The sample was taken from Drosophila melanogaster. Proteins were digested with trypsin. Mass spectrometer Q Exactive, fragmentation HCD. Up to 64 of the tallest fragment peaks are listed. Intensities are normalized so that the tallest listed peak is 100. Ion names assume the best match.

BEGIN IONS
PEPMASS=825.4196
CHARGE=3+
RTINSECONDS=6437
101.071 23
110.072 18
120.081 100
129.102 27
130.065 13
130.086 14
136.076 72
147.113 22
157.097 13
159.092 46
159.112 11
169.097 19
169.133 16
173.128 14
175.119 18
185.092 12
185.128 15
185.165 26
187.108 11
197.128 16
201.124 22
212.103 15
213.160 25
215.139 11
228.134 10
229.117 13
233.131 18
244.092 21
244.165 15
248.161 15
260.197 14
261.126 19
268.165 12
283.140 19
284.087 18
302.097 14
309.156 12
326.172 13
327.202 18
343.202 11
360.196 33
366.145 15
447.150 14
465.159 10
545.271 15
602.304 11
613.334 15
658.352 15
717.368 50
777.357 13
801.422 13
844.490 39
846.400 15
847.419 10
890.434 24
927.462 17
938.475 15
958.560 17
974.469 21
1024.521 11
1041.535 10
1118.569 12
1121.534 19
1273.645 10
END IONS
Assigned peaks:
m/z 101.071: imm. Q
m/z 120.081: imm. F
m/z 136.076: imm. Y
m/z 175.119: y1
m/z 244.092: b2
m/z 283.140: int. NPA
m/z 343.202: y3
m/z 717.368: y6
m/z 846.400: y7
m/z 974.469: y8
m/z 1041.535: b9
m/z 1121.534: y9
Sequence: DQTQLQDIVQALFQEPYNPAR [90%]
Mods: none
Calculated mass: 2473.2238 Da
Precursor mass error: +5.3 ppm
Matched intensity: 30%
Observed mass: 2473.237 Da
Order not shown by the fragments: D1-Q2, T3-V9, Q10-L12, P16-N18, P19-A20